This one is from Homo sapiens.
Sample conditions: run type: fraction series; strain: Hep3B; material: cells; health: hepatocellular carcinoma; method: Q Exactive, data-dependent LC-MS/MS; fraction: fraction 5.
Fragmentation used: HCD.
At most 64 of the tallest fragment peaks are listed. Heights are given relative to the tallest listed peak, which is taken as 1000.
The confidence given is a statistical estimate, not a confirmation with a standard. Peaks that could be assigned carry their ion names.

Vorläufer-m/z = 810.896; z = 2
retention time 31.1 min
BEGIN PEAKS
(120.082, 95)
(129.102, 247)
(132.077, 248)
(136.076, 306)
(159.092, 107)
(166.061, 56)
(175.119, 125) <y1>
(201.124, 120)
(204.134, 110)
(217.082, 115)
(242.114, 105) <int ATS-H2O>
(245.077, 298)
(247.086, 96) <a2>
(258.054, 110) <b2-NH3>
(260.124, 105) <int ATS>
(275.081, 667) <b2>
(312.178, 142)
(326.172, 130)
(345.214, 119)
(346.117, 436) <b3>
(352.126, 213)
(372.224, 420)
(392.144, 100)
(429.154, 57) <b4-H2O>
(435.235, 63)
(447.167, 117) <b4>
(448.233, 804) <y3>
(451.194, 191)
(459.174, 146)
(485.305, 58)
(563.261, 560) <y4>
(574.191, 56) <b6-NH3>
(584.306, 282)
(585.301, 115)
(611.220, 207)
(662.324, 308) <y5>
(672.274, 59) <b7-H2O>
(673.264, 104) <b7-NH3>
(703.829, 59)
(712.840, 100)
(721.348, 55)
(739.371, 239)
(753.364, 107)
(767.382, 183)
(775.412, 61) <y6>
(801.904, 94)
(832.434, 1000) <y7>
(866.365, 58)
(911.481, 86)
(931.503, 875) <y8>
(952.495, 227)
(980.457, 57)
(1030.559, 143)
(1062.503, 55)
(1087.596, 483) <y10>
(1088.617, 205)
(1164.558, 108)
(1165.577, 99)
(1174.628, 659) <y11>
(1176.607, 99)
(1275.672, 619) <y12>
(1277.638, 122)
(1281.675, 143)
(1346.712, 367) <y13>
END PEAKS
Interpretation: NC[Carbamidomethyl]ATSGVVGLVN[Deamidated]C[Carbamidomethyl]LR
Estimated confidence: 99%
Competing matches: n/a
Intensity explained: 56%
Cleavages seen: 11 of 14
Species: Homo sapiens
Measured neutral mass: 1619.777 Da
Residues the ladder does not order: N1-C2, G6-V7, C13-L14